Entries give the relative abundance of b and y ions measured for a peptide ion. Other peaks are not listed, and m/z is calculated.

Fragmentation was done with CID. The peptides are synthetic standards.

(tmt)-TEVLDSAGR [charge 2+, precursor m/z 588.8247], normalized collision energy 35
175.119/3 <y1>
303.178/3 <y3>
331.218/5 <b1>
359.198/2 <y7²⁺>
390.210/97 <y4>
423.719/2 <y8²⁺>
460.260/16 <b2>
505.237/5 <y5>
559.329/26 <b3>
618.321/7 <y6>
672.413/13 <b4>
717.389/13 <y7>
787.440/100 <b5>
846.432/7 <y8>
874.472/7 <b6>
945.509/6 <b7>
1002.531/6 <b8>

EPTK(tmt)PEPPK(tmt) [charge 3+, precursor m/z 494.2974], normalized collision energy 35
188.642/1 <y1²⁺>
227.103/28 <b2>
237.168/4 <y2²⁺>
285.694/100 <y3²⁺>
328.150/1 <b3>
343.208/6 <b4²⁺>
350.216/2 <y4²⁺>
376.276/51 <y1>
391.734/2 <b5²⁺>
398.742/50 <y5²⁺>
456.255/30 <b6²⁺>
473.328/75 <y2>
504.782/5 <b7²⁺>
553.308/28 <b8²⁺>
570.381/80 <y3>
577.371/6 <y6²⁺>
627.895/5 <y7²⁺>
676.421/2 <y8²⁺>
685.408/12 <b4>
699.424/4 <y4>
796.477/17 <y5>
911.504/3 <b6>

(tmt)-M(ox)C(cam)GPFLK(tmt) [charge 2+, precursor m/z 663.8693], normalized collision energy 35
376.276/84 <y1>
377.206/68 <b1>
489.360/52 <y2>
537.236/43 <b2>
594.258/30 <b3>
636.428/12 <y3>
733.481/59 <y4>
790.502/68 <y5>
838.379/26 <b5>
950.533/81 <y6>
951.463/100 <b6>

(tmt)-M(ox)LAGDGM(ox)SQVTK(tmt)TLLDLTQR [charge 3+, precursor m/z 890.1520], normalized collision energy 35
517.309/100 <y4>
733.375/33 <b5>
822.996/17 <y12²⁺>
858.504/83 <y7>
959.552/17 <y8>
968.540/83 <y15²⁺>
1076.573/100 <b16²⁺>
1090.083/17 <y18²⁺>
1146.625/17 <y19²⁺>

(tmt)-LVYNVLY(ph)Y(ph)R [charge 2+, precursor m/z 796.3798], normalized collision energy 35
343.254/66 <b1>
387.635/1 <y4²⁺>
418.149/9 <y2>
442.323/70 <b2>
494.190/4 <y6²⁺>
575.722/2 <y7²⁺>
605.386/50 <b3>
625.256/3 <y8²⁺>
661.178/41 <y3>
719.429/64 <b4>
774.262/64 <y4>
818.497/43 <b5>
873.331/21 <y5>
931.581/42 <b6>
987.374/50 <y6>
1150.437/100 <y7>
1174.611/16 <b7>
1249.505/66 <y8>
1417.641/10 <b8>

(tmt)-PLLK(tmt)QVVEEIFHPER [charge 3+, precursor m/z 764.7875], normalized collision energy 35
343.174/16 <y5²⁺>
399.716/4 <y6²⁺>
401.214/30 <y3>
440.307/14 <b2>
455.828/30 <b4²⁺>
464.238/6 <y7²⁺>
519.857/92 <b5²⁺>
528.759/4 <y8²⁺>
538.273/22 <y4>
553.391/12 <b3>
569.392/74 <b6²⁺>
578.293/8 <y9²⁺>
618.926/58 <b7²⁺>
627.828/6 <y10²⁺>
683.447/72 <b8²⁺>
685.342/40 <y5>
691.857/12 <y11²⁺>
747.968/100 <b9²⁺>
798.426/32 <y6>
804.510/54 <b10²⁺>
870.486/32 <y12²⁺>
878.045/72 <b11²⁺>
910.649/16 <b4>
927.468/48 <y7>
946.574/20 <b12²⁺>
983.570/20 <y14²⁺>
995.101/2 <b13²⁺>
1038.708/12 <b5>
1056.511/32 <y8>
1059.622/40 <b14²⁺>
1137.776/4 <b6>
1155.579/38 <y9>
1236.844/4 <b7>
1254.648/12 <y10>
1365.887/4 <b8>
1382.706/10 <y11>
1608.014/4 <b10>
1755.082/4 <b11>

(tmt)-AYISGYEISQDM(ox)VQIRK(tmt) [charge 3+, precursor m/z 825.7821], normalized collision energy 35
376.276/50 <y1>
464.271/100 <b2>
510.315/50 <y6²⁺>
577.355/50 <b3>
1006.538/50 <y15²⁺>
1013.514/100 <b7>
1088.069/50 <y16²⁺>
1126.598/100 <b8>
1456.716/100 <b11>

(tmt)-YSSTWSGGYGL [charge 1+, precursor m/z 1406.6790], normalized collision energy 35
393.234/1 <b1>
480.266/6 <b2>
567.298/8 <b3>
668.345/27 <b4>
739.341/2 <y7>
854.425/32 <b5>
941.457/42 <b6>
998.478/20 <b7>
1014.453/2 <y10>
1055.500/55 <b8>
1218.563/100 <b9>
1275.584/61 <b10>

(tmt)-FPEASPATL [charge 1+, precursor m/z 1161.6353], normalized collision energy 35
377.239/18 <b1>
401.239/7 <y4>
474.291/1 <b2>
488.271/2 <y5>
603.334/37 <b3>
674.371/39 <b4>
761.403/100 <b5>
785.404/53 <y8>
858.456/2 <b6>
929.493/23 <b7>
1030.541/42 <b8>

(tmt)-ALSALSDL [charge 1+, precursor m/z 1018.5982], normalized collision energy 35
301.207/15 <b1>
414.291/35 <b2>
501.323/58 <b3>
572.361/98 <b4>
685.445/79 <b5>
718.398/2 <y7>
772.477/42 <b6>
887.504/100 <b7>

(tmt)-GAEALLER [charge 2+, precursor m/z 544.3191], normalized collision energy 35
175.119/30 <y1>
287.192/16 <b1>
304.162/5 <y2>
358.229/10 <b2>
401.227/2 <y7²⁺>
417.246/4 <y3>
487.271/52 <b3>
558.308/44 <b4>
601.367/52 <y5>
671.393/100 <b5>
730.409/9 <y6>
784.477/66 <b6>
801.446/9 <y7>
913.519/80 <b7>

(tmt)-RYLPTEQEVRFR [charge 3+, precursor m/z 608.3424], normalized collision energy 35
175.119/9 <y1>
239.648/5 <y3²⁺>
289.182/59 <y4²⁺>
322.187/18 <y2>
331.713/9 <b3²⁺>
380.239/5 <b4²⁺>
386.271/18 <b1>
417.733/100 <y6²⁺>
430.763/5 <b5²⁺>
478.288/9 <y3>
482.254/9 <y7²⁺>
495.285/50 <b6²⁺>
532.778/23 <y8²⁺>
549.335/9 <b2>
559.314/41 <b7²⁺>
577.357/41 <y4>
581.304/27 <y9²⁺>
623.835/45 <b8²⁺>
637.846/14 <y10²⁺>
662.419/14 <b3>
673.369/14 <b9²⁺>
706.399/14 <y5>
719.378/41 <y11²⁺>
751.420/55 <b10²⁺>
759.471/5 <b4>
824.954/86 <b11²⁺>
834.458/82 <y6>
860.519/5 <b5>
989.562/41 <b6>
1246.663/18 <b8>

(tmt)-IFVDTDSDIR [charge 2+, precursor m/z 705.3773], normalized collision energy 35
288.203/92 <y2>
343.254/13 <b1>
490.323/37 <b2>
589.391/11 <b3>
805.466/2 <b5>
821.364/4 <y7>
920.493/38 <b6>
1007.525/1 <b7>
1067.500/13 <y9>
1122.552/100 <b8>
1235.636/3 <b9>